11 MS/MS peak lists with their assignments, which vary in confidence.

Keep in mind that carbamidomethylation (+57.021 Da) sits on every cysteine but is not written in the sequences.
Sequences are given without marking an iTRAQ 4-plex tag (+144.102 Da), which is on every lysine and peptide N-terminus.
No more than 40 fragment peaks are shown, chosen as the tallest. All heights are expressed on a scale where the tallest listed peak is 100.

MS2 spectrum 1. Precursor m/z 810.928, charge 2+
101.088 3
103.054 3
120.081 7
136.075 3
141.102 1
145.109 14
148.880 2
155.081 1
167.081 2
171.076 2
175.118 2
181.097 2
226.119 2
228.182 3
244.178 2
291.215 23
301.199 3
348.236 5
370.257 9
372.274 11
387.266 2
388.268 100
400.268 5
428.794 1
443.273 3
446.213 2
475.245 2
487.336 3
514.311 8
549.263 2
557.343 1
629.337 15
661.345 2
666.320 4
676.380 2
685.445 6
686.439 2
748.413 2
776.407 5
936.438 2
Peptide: VGVNDFCPTVPK
Confidence: 90%
From protein: Asporin (ASPN, Q9BXN1)
Marked peaks: 291.215 y1, 388.268 y2, 487.336 y3, 244.178 b1, 301.199 b2, 400.268 b3, 514.311 b4, 629.337 b5, 776.407 b6, 936.438 b7, 370.257 y2-18, 372.274 a3, 748.413 a6, 120.081 imm(F), 145.109 whole tag

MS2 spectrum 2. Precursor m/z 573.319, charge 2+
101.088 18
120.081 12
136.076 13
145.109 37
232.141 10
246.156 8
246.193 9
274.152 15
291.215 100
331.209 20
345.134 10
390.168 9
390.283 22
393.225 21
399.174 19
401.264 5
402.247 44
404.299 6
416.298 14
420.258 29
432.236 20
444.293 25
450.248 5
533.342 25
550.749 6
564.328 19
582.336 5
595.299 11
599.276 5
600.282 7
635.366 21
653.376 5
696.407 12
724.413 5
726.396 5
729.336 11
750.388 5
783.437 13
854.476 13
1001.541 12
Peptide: FASYIEK
Confidence: 90%
From protein: Glial fibrillary acidic protein (GFAP, P14136)
Marked peaks: 291.215 y1, 420.258 y2, 533.342 y3, 696.407 y4, 783.437 y5, 854.476 y6, 450.248 b3, 726.396 b5, 402.247 y2-18, 432.236 b3-18, 595.299 b4-18, 120.081 imm(F), 136.076 imm(Y), 145.109 whole tag

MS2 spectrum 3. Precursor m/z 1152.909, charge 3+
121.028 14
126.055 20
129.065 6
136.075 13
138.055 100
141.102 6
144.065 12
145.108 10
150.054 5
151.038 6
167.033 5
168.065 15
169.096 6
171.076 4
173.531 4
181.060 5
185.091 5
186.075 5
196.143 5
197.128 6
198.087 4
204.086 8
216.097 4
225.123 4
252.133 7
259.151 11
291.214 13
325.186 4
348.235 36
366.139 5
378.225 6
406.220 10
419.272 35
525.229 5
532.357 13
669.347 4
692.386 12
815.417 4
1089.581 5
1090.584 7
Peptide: NFPPSQDASGDLYTTSSQLTLPATQCLAGK
Confidence: 90%
From protein: Immunoglobulin heavy constant alpha 1 (IGHA1, P01876)
Marked peaks: 291.214 y1, 348.235 y2, 419.272 y3, 532.357 y4, 692.386 y5, 1089.581 y9, 259.151 b1, 406.220 b2, 815.417 b6, 669.347 b5-18, 378.225 a2, 198.087 int. ASG-18, 216.097 int. ASG, 525.229 int. PPSQD, 136.075 imm(Y), 145.108 whole tag, 1090.584 y9 iso1

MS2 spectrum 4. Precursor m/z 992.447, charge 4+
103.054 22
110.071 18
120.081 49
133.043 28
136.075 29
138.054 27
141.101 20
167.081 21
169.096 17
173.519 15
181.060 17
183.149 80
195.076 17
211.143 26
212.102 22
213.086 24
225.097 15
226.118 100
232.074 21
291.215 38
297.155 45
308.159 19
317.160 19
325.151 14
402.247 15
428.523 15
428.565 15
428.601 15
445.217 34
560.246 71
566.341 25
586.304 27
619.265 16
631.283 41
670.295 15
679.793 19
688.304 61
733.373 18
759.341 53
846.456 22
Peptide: GDQDAGACEVNPLACLPQAAACAPDLPAFSHGGFSHN
Confidence: 60%
Marked peaks: 317.160 b2, 445.217 b3, 560.246 b4, 631.283 b5, 688.304 b6, 759.341 b7, 670.295 b6-18, 297.155 int. PQA, 110.071 imm(H), 120.081 imm(F), 133.043 imm(C(cam))

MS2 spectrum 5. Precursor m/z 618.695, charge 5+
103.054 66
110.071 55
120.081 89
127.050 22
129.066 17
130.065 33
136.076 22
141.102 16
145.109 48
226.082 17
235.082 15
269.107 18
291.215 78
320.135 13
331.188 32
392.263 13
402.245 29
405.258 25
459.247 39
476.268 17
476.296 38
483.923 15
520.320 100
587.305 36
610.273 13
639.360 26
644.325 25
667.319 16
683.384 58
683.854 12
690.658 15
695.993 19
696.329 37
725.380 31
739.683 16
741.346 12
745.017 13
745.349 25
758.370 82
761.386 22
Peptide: WQQGNVFSCSVMHEALHNHYTQK
Confidence: 99%
Marked peaks: 291.215 y1, 520.320 y3, 683.384 y4, 761.386 y11(2+), 695.993 y16(3+), 745.017 y17(3+), 331.188 b1, 459.247 b2, 587.305 b3, 644.325 b4, 758.370 b5, 402.245 y2-17, 683.854 y10-18(2+), 741.346 b5-17, 269.107 int. MH, 110.071 imm(H), 120.081 imm(F), 136.076 imm(Y), 145.109 whole tag, 696.329 y16(3+) iso1, 745.349 y17(3+) iso1

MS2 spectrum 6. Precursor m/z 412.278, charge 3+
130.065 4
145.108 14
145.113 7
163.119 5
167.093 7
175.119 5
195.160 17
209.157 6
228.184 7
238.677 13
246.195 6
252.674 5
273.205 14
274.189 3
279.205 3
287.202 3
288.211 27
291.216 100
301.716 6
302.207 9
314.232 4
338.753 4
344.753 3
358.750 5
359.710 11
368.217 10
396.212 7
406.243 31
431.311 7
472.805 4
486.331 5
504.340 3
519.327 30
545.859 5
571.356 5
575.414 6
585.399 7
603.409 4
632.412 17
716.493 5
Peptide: KSVLLDK
Confidence: 99%
From protein: Collagen alpha-3(VI) chain (COL6A3, P12111)
Marked peaks: 291.216 y1, 406.243 y2, 519.327 y3, 632.412 y4, 209.157 b1(2+), 504.340 b2, 252.674 b2(2+), 603.409 b3, 302.207 b3(2+), 716.493 b4, 358.750 b4(2+), 472.805 b6(2+), 273.205 y1-18, 274.189 y1-17, 486.331 b2-18, 585.399 b3-18, 575.414 a3

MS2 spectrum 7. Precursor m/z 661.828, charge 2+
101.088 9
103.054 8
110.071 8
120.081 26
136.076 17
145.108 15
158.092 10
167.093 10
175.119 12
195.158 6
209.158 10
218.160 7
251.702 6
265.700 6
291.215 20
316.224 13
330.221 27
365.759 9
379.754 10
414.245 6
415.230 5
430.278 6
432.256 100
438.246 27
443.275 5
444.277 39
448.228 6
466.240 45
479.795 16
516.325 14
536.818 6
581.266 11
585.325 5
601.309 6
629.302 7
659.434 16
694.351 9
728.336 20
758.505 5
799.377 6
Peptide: TGYYFDGISR
Confidence: 90%
From protein: Fibulin-1 (FBLN1, P23142)
Marked peaks: 175.119 y1, 432.256 y4, 694.351 y6, 466.240 b3, 629.302 b4, 158.092 y1-17, 414.245 y4-18, 415.230 y4-17, 448.228 b3-18, 218.160 a1, 438.246 a3, 601.309 a4, 120.081 imm(F), 136.076 imm(Y), 145.108 whole tag

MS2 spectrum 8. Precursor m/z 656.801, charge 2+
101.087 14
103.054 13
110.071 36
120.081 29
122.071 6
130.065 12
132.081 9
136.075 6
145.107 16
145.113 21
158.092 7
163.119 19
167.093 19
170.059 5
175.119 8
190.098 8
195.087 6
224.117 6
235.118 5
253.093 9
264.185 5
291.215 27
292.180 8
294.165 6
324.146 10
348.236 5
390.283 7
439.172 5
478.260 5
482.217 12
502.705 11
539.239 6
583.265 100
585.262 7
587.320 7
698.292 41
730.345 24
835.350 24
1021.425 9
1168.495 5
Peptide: FWHDTCFR
Confidence: 99%
From protein: Four and a half LIM domains protein 1 (FHL1, Q13642)
Marked peaks: 175.119 y1, 482.217 y3, 583.265 y4, 698.292 y5, 835.350 y6, 1021.425 y7, 292.180 b1, 478.260 b2, 730.345 b4, 158.092 y1-17, 502.705 y7-17(2+), 264.185 a1, 587.320 a3, 253.093 int. HD, 324.146 int. WH, 439.172 int. WHD, 110.071 imm(H), 120.081 imm(F)

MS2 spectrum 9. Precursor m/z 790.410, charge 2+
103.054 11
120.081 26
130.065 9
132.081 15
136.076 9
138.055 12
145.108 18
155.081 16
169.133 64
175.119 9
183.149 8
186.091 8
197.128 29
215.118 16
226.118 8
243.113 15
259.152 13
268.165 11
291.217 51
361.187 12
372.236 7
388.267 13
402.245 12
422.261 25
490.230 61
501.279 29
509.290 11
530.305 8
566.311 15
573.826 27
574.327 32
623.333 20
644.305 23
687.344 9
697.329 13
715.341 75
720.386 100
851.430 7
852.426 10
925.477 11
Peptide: NIEIDSPYEISR
Confidence: 90%
From protein: Dolichyl-diphosphooligosaccharide--protein glycosyltransferase subunit 1 (RPN1, P04843)
Marked peaks: 175.119 y1, 851.430 y7, 259.152 b1, 372.236 b2, 501.279 b3, 136.076 imm(Y), 145.108 whole tag

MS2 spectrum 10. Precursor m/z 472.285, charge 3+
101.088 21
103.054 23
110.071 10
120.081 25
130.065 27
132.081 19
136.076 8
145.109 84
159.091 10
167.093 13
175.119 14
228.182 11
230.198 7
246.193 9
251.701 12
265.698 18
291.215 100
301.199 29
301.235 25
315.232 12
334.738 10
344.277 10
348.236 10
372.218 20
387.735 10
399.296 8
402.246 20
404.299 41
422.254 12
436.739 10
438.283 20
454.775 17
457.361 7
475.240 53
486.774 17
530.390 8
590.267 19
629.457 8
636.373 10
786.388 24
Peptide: IKVPVDWNR
Confidence: 98%
From protein: Plastin-2 (LCP1, P13796)
Marked peaks: 175.119 y1, 475.240 y3, 590.267 y4, 786.388 y6, 530.390 b2, 265.698 b2(2+), 629.457 b3, 315.232 b3(2+), 230.198 a1, 159.091 imm(W), 145.109 whole tag

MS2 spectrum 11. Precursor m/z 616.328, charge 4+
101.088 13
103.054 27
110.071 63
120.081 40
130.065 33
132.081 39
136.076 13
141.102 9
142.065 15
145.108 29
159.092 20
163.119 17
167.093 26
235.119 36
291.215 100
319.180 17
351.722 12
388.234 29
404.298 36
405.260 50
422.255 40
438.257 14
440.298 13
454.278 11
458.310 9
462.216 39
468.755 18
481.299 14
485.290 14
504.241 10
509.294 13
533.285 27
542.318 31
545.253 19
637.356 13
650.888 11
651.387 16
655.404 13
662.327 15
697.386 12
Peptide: AMDTWLNADPHNVVVLHNK
Confidence: 90%
From protein: Tensin-1 (TNS1, Q9HBL0)
Marked peaks: 291.215 y1, 405.260 y2, 542.318 y3, 655.404 y4, 650.888 y10(2+), 462.216 b3, 388.234 y2-17, 545.253 b4-18, 110.071 imm(H), 159.092 imm(W), 651.387 y10(2+) iso1

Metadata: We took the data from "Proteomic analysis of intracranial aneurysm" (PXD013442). Sample organism: Homo sapiens. Digestion enzyme: trypsin. Run on LTQ Orbitrap, fragmented with HCD.